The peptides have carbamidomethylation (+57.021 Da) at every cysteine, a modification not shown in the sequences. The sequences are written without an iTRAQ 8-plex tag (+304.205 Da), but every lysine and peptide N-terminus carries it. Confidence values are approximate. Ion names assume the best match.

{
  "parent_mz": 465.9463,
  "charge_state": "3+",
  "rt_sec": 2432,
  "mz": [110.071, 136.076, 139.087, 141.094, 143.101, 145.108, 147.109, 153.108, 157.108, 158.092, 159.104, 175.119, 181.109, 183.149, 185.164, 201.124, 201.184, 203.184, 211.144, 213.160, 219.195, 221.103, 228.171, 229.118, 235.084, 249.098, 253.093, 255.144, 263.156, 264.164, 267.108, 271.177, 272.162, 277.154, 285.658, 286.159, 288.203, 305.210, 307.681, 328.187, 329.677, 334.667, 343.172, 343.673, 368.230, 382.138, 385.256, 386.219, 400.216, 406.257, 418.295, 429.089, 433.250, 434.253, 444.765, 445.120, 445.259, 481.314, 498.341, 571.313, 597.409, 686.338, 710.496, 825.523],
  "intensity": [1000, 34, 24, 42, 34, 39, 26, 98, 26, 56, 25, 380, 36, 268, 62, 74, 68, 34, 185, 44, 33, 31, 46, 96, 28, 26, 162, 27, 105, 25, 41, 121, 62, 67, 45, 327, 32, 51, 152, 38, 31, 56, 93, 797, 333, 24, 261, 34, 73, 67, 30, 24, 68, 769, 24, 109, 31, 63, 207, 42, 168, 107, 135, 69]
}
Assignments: 110.071 Imm-H | 343.673 b3++ | 434.253 b1 | 175.119 y1 | 368.230 y3-NH3 | 286.159 b2++ | 183.149 int. LP-CO | 385.256 y3 | 498.341 y4 | 211.144 int. LP | 597.409 y5 | 253.093 int. HD | 710.496 y6 | 271.177 y2-NH3 | 686.338 b3 | 229.118 int. DL | 201.124 int. DL-CO | 400.216 b4++ | 825.523 y7 | 277.154 b2-H2O++ | 406.257 a1 | 481.314 y4-NH3 | 185.164 int. LV-CO | 334.667 b3-H2O++ | 158.092 y1-NH3 | 305.210 whole tag | 213.160 int. LV | 571.313 b2 | 328.187 int. DLV | 288.203 y2 | 157.108 y1-H2O
Proposed sequence: EHDLVLPIR [0.99]
Elemental formula: C56[13C]7H106N17[15N]O17; Precursor error: -1.3 ppm; Share of listed intensity explained: 80%; From protein: Fatty acid synthase (Fasn, P12785); Location: 2164-2172

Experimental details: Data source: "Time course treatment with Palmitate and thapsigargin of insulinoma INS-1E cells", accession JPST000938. Sampled organism(s): Rattus rattus. enzyme=trypsin. Note that the data were acquired on LTQ Orbitrap Velos with HCD fragmentation.